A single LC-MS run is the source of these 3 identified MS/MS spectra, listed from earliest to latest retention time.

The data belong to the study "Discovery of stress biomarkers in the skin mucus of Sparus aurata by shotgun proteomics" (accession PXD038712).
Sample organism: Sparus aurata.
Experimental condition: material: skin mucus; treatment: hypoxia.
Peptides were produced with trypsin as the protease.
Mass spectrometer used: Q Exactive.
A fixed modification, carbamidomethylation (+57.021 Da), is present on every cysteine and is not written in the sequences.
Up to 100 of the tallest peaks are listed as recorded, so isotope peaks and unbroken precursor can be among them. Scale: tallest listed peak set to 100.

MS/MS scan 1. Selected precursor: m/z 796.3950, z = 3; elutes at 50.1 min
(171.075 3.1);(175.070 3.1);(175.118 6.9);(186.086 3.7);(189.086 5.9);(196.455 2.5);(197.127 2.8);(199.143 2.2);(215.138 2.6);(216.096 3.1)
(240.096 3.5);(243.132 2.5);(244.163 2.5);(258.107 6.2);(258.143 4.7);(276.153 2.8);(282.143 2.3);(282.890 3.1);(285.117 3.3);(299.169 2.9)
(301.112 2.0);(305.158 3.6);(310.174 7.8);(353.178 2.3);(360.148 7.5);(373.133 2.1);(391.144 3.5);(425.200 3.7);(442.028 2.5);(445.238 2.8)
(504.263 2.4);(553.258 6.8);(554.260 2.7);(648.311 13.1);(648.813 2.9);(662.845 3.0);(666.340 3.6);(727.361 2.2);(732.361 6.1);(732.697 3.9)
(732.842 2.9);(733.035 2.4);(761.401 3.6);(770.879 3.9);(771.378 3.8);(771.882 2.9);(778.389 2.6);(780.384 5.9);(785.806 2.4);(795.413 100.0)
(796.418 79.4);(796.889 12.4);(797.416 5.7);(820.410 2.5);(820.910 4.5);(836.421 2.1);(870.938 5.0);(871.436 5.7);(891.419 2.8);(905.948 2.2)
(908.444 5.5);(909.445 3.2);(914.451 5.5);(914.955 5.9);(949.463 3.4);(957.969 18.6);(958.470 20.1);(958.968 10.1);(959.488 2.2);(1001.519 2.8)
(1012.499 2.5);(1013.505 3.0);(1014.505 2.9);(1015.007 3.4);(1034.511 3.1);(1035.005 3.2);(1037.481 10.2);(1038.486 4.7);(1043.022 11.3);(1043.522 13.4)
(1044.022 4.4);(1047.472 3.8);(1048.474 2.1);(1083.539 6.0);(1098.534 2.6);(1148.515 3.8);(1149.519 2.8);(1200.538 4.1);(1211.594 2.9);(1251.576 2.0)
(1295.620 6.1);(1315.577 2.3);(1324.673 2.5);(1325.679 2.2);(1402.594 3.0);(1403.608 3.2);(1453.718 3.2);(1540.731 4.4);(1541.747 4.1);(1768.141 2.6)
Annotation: [(175.070, "b2"), (258.143, "y2-H2O"), (276.153, "y2"), (285.117, "b3-H2O"), (299.169, "int. QGL"), (360.148, "b4"), (504.263, "y4"), (662.845, "y11 2+"), (727.361, "y12 2+"), (761.401, "y6"), (770.879, "y13 2+"), (771.378, "y13 2+ isotope"), (771.882, "y13 2+ 2nd isotope"), (820.410, "y14 2+"), (820.910, "y14 2+ isotope"), (870.938, "y15 2+"), (871.436, "y15 2+ isotope"), (905.948, "y16-NH3 2+"), (914.451, "y16 2+"), (914.955, "y16 2+ isotope"), (949.463, "y17-NH3 2+"), (957.969, "y17 2+"), (958.470, "y17 2+ isotope"), (958.968, "y17 2+ 2nd isotope"), (1012.499, "y8"), (1013.505, "y8 isotope"), (1014.505, "y8 2nd isotope"), (1034.511, "y19-NH3 2+"), (1035.005, "y19-NH3 2+ isotope"), (1043.022, "y19 2+"), (1043.522, "y19 2+ isotope"), (1044.022, "y19 2+ 2nd isotope"), (1083.539, "y9"), (1098.534, "y20-NH3 2+"), (1211.594, "y10"), (1324.673, "y11"), (1325.679, "y11 isotope"), (1453.718, "y12"), (1540.731, "y13"), (1541.747, "y13 isotope")]
Proposed sequence: SSQGLSSTVSELQANHKEEVEK
Assignment confidence: 99%
Calculated mass: 2386.1612 Da
Precursor error: +0.8 ppm
Taxon: Sparus aurata
Neutral mass: 2386.163 Da
Probably mixed in: TSSDYEQNLGADYK, charge 2, m/z 795.85; its peaks: b2 189.086, y2 310.174, b4 391.144, y3 425.200, y5 553.258, y6 666.340, y7 780.384, y8 908.444, y9 1037.481, y10 1200.538, y11 1315.577, y12 1402.594

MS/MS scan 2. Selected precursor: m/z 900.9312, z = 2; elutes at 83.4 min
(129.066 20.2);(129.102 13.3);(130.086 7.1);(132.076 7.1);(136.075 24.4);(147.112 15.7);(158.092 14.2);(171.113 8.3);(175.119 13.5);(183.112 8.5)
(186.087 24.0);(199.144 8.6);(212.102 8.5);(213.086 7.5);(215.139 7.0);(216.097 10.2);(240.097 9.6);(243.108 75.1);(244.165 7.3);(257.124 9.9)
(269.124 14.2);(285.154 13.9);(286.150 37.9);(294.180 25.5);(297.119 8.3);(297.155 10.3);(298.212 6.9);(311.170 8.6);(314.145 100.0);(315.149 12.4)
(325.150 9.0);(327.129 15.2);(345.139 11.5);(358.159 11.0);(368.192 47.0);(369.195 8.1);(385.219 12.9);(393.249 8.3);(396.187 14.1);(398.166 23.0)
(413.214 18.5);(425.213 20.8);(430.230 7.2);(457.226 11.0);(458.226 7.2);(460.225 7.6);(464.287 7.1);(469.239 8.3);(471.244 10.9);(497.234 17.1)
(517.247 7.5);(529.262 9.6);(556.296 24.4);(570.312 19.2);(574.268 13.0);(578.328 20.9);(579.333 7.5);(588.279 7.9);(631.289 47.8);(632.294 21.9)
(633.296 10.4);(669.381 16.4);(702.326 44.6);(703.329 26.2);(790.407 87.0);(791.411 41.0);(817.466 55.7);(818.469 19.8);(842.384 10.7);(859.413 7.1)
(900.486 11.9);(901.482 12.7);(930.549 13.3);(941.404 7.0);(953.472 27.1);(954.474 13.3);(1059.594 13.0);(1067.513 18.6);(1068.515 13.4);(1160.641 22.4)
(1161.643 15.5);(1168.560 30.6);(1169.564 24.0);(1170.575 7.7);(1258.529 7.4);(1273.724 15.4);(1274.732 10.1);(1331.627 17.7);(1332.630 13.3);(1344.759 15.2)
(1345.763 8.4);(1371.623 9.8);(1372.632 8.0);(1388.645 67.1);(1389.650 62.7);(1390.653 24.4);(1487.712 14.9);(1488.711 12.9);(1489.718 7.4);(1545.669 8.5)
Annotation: [(129.066, "b2"), (129.102, "y1-H2O"), (130.086, "y1-NH3"), (136.075, "Imm-Y"), (147.112, "y1"), (243.108, "b3"), (257.124, "int. ANA"), (285.154, "int. NAV"), (286.150, "a4"), (294.180, "y2"), (297.119, "b4-NH3"), (314.145, "b4"), (315.149, "b4 isotope"), (327.129, "int. PDN"), (385.219, "a5"), (393.249, "y3"), (396.187, "b5-NH3"), (398.166, "int. PDNA"), (413.214, "b5"), (464.287, "y4"), (497.234, "int. PDNAV"), (578.328, "y5"), (579.333, "y5 isotope"), (790.407, "y7"), (791.411, "y7 isotope"), (953.472, "y8"), (954.474, "y8 isotope"), (1067.513, "y9"), (1068.515, "y9 isotope"), (1168.560, "y10"), (1169.564, "y10 isotope"), (1170.575, "y10 2nd isotope"), (1331.627, "y11"), (1332.630, "y11 isotope"), (1371.623, "y12-NH3"), (1372.632, "y12-NH3 isotope"), (1388.645, "y12"), (1389.650, "y12 isotope"), (1390.653, "y12 2nd isotope"), (1487.712, "y13"), (1488.711, "y13 isotope"), (1489.718, "y13 2nd isotope")]
Proposed sequence: GANAVGYTNYPDNAVFK
Assignment confidence: 99%
Calculated mass: 1799.8479 Da
Precursor error: -0.0 ppm
Taxon: Sparus aurata
Neutral mass: 1799.848 Da

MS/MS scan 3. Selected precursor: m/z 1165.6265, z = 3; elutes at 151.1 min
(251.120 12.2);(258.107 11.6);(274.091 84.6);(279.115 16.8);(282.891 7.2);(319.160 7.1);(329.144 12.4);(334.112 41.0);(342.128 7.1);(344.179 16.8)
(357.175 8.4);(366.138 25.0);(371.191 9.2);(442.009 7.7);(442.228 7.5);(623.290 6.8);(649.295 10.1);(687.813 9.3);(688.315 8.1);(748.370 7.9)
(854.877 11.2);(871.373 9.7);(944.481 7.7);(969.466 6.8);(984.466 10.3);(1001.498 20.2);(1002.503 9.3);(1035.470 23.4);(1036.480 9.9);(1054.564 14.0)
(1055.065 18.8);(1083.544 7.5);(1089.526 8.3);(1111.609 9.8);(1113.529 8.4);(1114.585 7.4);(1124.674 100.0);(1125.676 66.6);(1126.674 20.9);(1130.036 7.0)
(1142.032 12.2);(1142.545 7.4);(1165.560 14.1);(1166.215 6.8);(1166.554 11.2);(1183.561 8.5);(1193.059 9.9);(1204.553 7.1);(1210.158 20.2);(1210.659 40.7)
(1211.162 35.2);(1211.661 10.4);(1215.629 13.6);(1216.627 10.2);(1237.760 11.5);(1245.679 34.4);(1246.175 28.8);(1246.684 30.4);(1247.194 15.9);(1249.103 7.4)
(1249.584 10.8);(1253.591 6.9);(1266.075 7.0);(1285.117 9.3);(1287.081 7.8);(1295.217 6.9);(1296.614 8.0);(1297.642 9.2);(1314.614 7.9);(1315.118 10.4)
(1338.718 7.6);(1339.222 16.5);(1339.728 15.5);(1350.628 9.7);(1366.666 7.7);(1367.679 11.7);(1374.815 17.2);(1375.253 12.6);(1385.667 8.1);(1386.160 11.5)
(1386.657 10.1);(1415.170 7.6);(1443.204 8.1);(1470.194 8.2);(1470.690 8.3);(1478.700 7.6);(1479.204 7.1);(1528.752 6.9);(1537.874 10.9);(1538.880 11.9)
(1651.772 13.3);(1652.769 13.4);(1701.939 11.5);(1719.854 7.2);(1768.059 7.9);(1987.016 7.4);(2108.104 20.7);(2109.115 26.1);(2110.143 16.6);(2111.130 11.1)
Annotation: [(251.120, "a2"), (279.115, "b2"), (357.175, "int. QEV"), (371.191, "int. LQE"), (649.295, "b5"), (748.370, "b6"), (871.373, "int. PFYYYH"), (1054.564, "y18 2+"), (1055.065, "y18 2+ isotope"), (1124.674, "y11"), (1125.676, "y11 isotope"), (1126.674, "y11 2nd isotope"), (1210.158, "y21 2+"), (1210.659, "y21 2+ isotope"), (1211.162, "y21 2+ 2nd isotope"), (1211.661, "y21 2+ 3rd isotope"), (1237.760, "y12"), (1245.679, "y22 2+"), (1246.175, "y22 2+ isotope"), (1246.684, "y22 2+ 2nd isotope"), (1247.194, "y22 2+ 3rd isotope"), (1295.217, "y23 2+"), (1338.718, "y24 2+"), (1339.222, "y24 2+ isotope"), (1339.728, "y24 2+ 2nd isotope"), (1374.815, "y13"), (1537.874, "y14"), (1538.880, "y14 isotope"), (2108.104, "y18"), (2109.115, "y18 isotope")]
Proposed sequence: MFLQEVASVAPTLPFYYYHIPAVTGVNVLVR
Assignment confidence: 90%
Calculated mass: 3493.8472 Da
Precursor error: +3.0 ppm
Taxon: Sparus aurata
Neutral mass: 3493.858 Da